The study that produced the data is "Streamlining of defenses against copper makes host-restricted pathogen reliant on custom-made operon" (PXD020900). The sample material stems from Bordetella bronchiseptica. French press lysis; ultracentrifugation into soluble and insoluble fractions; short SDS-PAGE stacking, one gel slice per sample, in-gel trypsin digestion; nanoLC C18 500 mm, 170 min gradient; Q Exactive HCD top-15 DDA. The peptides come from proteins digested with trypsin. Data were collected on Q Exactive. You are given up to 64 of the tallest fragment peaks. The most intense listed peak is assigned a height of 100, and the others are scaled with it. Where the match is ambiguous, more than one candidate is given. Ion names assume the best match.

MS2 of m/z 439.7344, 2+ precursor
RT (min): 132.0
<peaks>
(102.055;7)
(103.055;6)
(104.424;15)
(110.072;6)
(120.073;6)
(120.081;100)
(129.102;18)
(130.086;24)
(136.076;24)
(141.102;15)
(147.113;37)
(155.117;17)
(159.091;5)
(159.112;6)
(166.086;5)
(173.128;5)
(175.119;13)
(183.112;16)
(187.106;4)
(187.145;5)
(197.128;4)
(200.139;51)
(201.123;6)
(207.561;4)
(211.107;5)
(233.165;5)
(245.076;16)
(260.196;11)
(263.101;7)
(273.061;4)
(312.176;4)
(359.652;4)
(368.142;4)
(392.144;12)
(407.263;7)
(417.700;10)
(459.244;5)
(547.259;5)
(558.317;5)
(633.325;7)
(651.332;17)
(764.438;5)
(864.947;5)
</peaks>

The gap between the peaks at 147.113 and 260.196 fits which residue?
A gap of 113.083 fits leucine or isoleucine (L/I), residue mass 113.084.

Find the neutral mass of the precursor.
Take the m/z, subtract 1.00728, multiply what remains by 2, and you get 877.454 Da.

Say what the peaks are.
y1 +K 147.113 | y2 +I 260.196 | y3 +F 407.263 | y5 +ED 651.332 | y1-H2O 129.102 | y1-NH3 130.086 | y5-H2O 633.325 | b2-NH3 211.107 | a2 200.139 | int. ED 245.076 | int. DF 263.101 | int. EDF 392.144 | E immonium 102.055 | F immonium 120.081

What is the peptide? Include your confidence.
  NIEDFIK - 0.90

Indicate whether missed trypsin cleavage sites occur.
No site was missed.

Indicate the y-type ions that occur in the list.
y1, y2, y3 and y5.

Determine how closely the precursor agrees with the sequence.
Calc. m/z 439.7345, error -0.3 ppm.